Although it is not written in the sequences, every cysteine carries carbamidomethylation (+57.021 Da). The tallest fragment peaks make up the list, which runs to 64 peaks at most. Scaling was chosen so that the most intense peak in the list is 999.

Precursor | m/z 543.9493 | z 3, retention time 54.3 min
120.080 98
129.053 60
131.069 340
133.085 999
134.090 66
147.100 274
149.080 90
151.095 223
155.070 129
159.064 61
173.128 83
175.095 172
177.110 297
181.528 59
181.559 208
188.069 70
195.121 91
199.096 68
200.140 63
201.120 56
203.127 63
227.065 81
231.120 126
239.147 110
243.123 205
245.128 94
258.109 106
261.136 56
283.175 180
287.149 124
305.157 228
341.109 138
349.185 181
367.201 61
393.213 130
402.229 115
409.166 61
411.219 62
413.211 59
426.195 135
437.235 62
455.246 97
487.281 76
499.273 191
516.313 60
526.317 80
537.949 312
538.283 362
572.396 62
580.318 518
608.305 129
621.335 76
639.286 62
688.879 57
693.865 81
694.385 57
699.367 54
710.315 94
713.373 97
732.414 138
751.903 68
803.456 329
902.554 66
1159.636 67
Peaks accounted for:
572.396,y5
732.414,y6
803.456,y7
402.229,y7++
487.281,y9++
1159.636,y11
580.318,y11++
227.065,b2-NH3
341.109,b3-NH3
639.286,b6-H2O
710.315,b7-H2O
537.949,precursor-H2O+++
538.283,precursor-NH3+++
258.109,int. ADA
First choice: QDNIADAVACAKRVV
Conf.: good
Also possible: nothing close
Molecular formula: C67H116N22O23S
Theoretical neutral mass: 1628.8304 Da
Mass error: -2.7 ppm
Share of listed intensity explained: 27%
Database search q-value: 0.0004
Organism: Homo sapiens
Order not fixed by the main ion series: Q1-I4, A5-D6, A7-V8, A11-V15

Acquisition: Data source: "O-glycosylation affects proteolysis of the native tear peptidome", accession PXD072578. This sample is of Homo sapiens origin. Tear proteins reduced (DTT) and alkylated (IAA), passed through 10 kDa filter; filtrate peptides desalted on Strata-X SPE; nanoLC on Ultimate3000 with Orbitrap Eclipse, HCD-product-dependent ETD/EThcD; Byonic search. Experimental condition: material: tear fluid; extract: endogenous peptides (10 kDa filtrate). Was there a digestion step? No, the peptides were measured without protease treatment. Instrument and fragmentation method: Orbitrap Eclipse, HCD.